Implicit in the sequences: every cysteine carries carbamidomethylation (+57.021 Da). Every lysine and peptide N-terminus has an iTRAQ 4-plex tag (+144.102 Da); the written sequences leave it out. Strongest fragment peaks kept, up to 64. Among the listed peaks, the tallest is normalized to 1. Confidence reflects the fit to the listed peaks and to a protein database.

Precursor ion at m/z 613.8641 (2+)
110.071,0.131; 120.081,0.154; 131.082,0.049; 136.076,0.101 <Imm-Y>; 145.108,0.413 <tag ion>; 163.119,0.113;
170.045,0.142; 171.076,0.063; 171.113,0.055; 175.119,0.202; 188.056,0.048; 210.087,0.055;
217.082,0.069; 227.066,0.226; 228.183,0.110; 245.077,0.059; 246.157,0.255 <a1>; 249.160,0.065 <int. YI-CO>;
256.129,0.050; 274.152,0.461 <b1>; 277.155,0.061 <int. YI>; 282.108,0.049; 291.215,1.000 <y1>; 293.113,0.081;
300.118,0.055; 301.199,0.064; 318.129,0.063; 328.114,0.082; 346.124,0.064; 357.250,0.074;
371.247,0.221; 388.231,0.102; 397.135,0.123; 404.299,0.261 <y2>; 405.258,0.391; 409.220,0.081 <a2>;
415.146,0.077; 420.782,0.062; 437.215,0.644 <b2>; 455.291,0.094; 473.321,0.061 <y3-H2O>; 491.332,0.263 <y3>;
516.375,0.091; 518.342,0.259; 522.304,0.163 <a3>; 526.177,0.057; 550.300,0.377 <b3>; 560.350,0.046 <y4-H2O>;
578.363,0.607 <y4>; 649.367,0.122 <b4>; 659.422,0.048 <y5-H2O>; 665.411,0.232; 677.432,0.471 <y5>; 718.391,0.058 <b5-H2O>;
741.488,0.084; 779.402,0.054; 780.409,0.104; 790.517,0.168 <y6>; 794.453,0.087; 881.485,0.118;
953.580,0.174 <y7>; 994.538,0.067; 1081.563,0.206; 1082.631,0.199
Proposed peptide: EYIVSSLK
Confidence: high
Also possible: none close
Modified residues: only the fixed ones; Calculated monoisotopic mass: 1225.7162 Da; Precursor mass error: -2.1 ppm; Share of listed intensity explained: 56%; Bonds covered: 7 of 7; Protein match: Sialin (Slc17a5, Q8BN82); Protein's organism: Mus musculus; Neutral mass: 1225.714 Da

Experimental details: The sample derives from Mus musculus. Digestion of the proteins employed trypsin. Instrument for these spectra: Q Exactive.